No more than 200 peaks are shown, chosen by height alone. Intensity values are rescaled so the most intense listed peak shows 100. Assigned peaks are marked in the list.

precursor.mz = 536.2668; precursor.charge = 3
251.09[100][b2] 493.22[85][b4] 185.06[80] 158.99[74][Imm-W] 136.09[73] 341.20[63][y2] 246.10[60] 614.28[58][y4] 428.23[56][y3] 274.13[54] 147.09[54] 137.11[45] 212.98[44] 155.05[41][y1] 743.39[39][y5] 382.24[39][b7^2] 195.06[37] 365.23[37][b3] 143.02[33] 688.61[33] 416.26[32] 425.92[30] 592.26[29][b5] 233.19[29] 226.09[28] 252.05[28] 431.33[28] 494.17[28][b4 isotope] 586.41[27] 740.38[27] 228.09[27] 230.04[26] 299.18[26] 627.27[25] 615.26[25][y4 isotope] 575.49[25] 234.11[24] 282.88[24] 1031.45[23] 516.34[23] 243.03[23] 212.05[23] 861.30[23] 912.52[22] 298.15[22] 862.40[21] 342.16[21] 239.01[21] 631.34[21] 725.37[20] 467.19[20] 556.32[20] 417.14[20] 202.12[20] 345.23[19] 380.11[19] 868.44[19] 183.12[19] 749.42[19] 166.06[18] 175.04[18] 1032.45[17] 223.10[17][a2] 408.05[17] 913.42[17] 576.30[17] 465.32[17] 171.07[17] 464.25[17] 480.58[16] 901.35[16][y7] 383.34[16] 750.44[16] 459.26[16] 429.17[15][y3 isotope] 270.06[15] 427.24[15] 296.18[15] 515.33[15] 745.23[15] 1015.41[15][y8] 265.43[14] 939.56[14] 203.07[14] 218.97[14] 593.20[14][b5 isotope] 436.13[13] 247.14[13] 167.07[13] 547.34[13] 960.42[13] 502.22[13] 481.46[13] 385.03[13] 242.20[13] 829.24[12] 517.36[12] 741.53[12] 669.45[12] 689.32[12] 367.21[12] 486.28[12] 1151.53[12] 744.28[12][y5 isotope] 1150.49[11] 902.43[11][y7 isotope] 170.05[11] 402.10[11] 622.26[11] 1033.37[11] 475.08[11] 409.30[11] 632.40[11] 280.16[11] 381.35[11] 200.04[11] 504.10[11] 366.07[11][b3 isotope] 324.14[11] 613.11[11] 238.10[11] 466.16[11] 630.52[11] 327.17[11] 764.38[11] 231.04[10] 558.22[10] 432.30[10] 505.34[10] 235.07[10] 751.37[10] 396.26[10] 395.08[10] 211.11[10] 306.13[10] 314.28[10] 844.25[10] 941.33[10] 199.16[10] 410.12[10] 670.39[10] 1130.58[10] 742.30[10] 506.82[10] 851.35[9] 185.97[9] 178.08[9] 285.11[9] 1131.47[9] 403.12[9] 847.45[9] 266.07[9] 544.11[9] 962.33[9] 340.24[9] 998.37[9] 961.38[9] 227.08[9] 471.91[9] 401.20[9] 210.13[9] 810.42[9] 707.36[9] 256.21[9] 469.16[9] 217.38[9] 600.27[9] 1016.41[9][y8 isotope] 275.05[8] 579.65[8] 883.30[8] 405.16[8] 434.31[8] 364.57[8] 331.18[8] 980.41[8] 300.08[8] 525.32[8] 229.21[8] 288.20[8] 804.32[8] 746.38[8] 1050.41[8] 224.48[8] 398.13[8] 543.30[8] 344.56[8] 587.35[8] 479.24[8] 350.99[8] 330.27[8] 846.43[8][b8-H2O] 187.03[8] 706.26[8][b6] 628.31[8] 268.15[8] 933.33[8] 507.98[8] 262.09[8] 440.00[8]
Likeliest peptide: LHNQVNGTEWSWK(+8) (99%)
PTMs: a heavy SILAC label on K13
Elemental formula: C66[13C]6H103N19[15N]2O21
Organism: Homo sapiens

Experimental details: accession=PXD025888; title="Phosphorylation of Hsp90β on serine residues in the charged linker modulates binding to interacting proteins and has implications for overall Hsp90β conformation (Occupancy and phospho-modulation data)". Source species: Homo sapiens. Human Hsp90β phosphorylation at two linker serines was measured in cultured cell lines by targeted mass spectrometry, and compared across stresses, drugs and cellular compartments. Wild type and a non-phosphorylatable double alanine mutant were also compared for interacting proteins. Source instrument: Orbitrap Fusion. Expect fragment mass errors of up to 0.5 m/z.